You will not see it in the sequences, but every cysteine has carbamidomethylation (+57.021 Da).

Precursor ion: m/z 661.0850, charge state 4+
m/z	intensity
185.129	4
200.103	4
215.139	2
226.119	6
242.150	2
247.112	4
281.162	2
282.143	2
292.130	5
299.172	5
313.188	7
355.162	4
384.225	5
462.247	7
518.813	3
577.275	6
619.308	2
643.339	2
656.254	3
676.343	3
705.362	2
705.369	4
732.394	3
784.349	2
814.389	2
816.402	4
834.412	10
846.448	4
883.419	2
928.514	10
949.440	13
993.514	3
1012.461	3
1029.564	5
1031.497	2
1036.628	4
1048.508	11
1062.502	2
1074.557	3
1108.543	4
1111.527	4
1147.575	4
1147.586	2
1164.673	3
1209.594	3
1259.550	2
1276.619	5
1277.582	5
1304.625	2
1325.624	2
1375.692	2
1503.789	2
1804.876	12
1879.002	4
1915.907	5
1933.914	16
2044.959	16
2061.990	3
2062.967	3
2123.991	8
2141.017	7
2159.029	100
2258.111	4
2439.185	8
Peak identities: 462.247 -> y3, 577.275 -> y4, 705.369 -> y5, 834.412 -> y6, 949.440 -> y7, 1048.508 -> y8, 1147.575 -> y9, 1276.619 -> y10, 1375.692 -> y11, 1503.789 -> y12, 1804.876 -> y15, 1933.914 -> y16, 2061.990 -> y17, 1031.497 -> y17²⁺, 2159.029 -> y18, 2258.111 -> y19, 185.129 -> b2, 313.188 -> b3, 384.225 -> b4, 816.402 -> y6-H2O, 1915.907 -> y16-H2O, 2044.959 -> y17-NH3, 2141.017 -> y18-H2O, 2439.185 -> y21-H2O, 200.103 -> internal QA, 226.119 -> internal PQ, 242.150 -> internal LQ, 299.172 -> internal QAV, 355.162 -> internal PQE, 656.254 -> internal PQEGED
Match: ALQAVPQEGEDKVEVVDEKDWTR, probability 99%
PTMs: none; Chemical formula: C114H181N31O41; Theoretical neutral mass: 2640.3031 Da; Error: +2.9 ppm; Bonds covered: 17 of 22; Precursor neutral mass: 2640.311 Da

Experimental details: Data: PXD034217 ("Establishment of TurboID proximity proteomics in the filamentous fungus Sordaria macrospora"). Organism of origin: Sordaria macrospora. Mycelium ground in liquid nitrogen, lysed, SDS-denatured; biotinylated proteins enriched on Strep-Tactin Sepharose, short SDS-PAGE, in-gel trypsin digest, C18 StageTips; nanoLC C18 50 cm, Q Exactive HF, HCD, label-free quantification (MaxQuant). Experimental condition: material: mycelium; medium: Sordaria Westergaard's medium with 50 nM biotin and 40 mg/L arginine; time: 4 days growth; treatment: biotin boost 10 µM, 30 min; extract: biotin affinity purification (Strep-Tactin). The digesting enzyme was trypsin. The instrument was Q Exactive HF. The software merged each recognised isotope cluster into one peak at charge 1.